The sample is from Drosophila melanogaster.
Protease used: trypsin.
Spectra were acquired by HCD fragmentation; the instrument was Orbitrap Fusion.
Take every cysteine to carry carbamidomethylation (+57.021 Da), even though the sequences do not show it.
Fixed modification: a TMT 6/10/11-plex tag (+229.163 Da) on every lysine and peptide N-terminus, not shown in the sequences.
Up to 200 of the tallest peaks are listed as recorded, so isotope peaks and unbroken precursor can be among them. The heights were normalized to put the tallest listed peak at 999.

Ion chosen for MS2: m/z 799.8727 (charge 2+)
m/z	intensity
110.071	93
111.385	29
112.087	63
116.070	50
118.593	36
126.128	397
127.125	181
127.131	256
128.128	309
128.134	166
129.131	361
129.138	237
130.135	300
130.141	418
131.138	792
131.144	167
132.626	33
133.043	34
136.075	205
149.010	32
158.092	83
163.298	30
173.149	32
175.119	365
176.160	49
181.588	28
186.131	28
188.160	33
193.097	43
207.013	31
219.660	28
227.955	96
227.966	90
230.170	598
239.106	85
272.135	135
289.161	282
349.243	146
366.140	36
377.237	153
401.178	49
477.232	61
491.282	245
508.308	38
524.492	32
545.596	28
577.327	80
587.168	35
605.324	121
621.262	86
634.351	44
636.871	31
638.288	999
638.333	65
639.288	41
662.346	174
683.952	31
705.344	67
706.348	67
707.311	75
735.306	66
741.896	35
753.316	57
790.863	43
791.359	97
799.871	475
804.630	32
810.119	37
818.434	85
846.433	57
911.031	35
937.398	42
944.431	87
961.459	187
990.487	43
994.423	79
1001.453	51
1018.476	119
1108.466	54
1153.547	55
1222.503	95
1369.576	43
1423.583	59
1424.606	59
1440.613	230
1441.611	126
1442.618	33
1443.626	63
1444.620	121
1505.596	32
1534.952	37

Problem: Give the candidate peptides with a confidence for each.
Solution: FNNGPSN[Deamidated]GYENR, 0.99

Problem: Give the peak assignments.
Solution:
112.087  imm(R-17)
126.128  tag reporter
127.125  tag reporter
127.131  tag reporter
128.128  tag reporter
128.134  tag reporter
129.131  tag reporter
129.138  tag reporter
130.135  tag reporter
130.141  tag reporter
131.138  tag reporter
131.144  tag reporter
136.075  imm(Y)
158.092  y1-17
175.119  y1
230.170  intact tag
272.135  y2-17
289.161  y2
349.243  a1
377.237  b1
401.178  y3-17
491.282  b2
577.327  a3
605.324  b3
621.262  y5-17
634.351  a4
638.288  y5
639.288  y5 iso1
662.346  b4
735.306  y6-18
753.316  y6
790.863  p-18^2+
791.359  p-17^2+
799.871  p^2+
818.434  a6
846.433  b6
937.398  y8
944.431  b7-17
961.459  b7
990.487  a8
994.423  y9
1001.453  b8-17
1018.476  b8
1108.466  y10
1222.503  y11

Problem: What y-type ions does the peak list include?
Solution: y1, y2, y5, y6, y8, y9, y10 and y11.

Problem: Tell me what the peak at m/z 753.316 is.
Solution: The annotation at m/z 753.316 is y6, which stands for the last 6 residues (NGYENR), charge 1+.